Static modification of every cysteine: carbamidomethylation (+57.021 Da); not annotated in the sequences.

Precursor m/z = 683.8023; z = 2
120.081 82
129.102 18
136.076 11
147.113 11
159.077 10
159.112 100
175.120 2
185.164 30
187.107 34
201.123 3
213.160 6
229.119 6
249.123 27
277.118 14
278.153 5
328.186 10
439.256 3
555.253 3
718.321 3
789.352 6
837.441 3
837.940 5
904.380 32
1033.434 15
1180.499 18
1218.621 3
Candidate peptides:
#1 SVFEDAYNYMK (0.99)
Modified residues: none
Mass error: -0.8 ppm
Intensity explained: 83%
Backbone bonds with an ion: 8 of 10
Protein match: site-specific DNA-methyltransferase (adenine-specific) (hsdM, Q88DS8)
Location: 107-117
Protein's organism: Pseudomonas putida
Peaks accounted for: 147.113 y1; 278.153 y2; 555.253 y4; 718.321 y5; 789.352 y6; 904.380 y7; 1033.434 y8; 1180.499 y9; 187.107 b2; 129.102 y1-18; 159.112 a2; 249.123 FE-28 internal; 277.118 FE internal; 120.081 immonium F; 136.076 immonium Y

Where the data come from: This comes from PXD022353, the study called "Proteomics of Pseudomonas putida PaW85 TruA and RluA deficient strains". This one is from Pseudomonas putida KT2440. Digestion was done with trypsin. Source instrument: LTQ Orbitrap XL.